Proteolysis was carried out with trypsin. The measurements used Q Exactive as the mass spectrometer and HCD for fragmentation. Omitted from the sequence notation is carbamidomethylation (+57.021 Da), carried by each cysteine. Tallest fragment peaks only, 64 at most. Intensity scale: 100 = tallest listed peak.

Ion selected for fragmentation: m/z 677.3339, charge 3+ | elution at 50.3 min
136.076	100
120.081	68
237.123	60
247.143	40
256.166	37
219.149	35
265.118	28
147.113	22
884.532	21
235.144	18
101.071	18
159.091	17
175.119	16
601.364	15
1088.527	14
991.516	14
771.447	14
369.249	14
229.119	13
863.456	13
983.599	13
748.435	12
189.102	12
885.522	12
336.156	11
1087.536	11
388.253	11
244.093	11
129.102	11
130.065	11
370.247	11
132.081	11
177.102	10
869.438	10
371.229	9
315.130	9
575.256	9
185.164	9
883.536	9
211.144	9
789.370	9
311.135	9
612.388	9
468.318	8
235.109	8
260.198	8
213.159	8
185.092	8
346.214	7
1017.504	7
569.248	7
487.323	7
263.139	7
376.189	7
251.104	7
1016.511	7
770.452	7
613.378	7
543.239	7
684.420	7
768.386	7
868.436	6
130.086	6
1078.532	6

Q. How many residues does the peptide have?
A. Peptide length = 18 residues.

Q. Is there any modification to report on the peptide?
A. No modifications to list.

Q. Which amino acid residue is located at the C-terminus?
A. Lysine (K).

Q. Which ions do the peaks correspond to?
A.
imm Q	101.071
imm F	120.081
y(1)-H2O	129.102
y(1)-NH3	130.086
imm Y	136.076
y(1)	147.113
a(2)	219.149
internal GAD	244.093
b(2)	247.143
y(2)	260.198
internal AQD	315.130
b(3)	346.214
y(3)-NH3	371.229
y(3)	388.253
y(4)	487.323
y(5)	601.364
y(6)	748.435
b(7)	789.370
y(7)	863.456
y(9)	991.516
y(10)	1078.532

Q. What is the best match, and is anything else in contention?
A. VFVEAQDYSGADFNVQIK
Chance of being right: 0.99